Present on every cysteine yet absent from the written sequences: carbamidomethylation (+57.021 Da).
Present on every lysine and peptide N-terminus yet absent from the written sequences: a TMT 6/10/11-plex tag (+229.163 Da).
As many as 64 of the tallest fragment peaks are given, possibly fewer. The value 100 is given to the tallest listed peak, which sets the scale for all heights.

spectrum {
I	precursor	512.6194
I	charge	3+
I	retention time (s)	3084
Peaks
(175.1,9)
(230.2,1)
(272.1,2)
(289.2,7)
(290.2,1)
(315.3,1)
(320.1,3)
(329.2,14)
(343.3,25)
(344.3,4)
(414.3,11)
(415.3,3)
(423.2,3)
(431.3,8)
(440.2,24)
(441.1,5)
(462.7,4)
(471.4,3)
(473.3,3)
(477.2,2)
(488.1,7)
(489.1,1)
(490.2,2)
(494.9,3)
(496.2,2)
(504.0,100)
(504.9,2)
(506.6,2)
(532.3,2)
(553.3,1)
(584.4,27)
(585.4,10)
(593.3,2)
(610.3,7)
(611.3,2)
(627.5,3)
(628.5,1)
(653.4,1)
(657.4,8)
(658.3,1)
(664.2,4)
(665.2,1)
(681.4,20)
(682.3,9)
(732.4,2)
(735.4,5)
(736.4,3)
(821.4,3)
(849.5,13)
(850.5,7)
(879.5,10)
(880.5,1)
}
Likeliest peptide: GTENTFPSPK
Assignment confidence: 90%
Elemental formula: C63[13C]8H112N14[15N]2O21
Intensity explained: 18%
Backbone bonds with an ion: 3 of 9
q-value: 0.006
Source protein: Nuclear distribution protein nudE-like 1 (NDEL1, Q9GZM8)
Observed mass: 1534.836 Da
Annotated peaks: y4²⁺ at 329.2 | b6-H2O²⁺ at 431.3 | b6²⁺ at 440.2 | y2 at 473.3 | y4 at 657.4 | y4 iso1 at 658.3 | b5 at 732.4 | b6 at 879.5 | b6 iso1 at 880.5

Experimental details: The biological source of the sample is Homo sapiens. The sample: fraction: 2. Proteins were subjected to digestion with trypsin. The fragmentation method was CID, and the measurements were made on Orbitrap Fusion Lumos. Expect fragment mass errors of up to 0.5 m/z.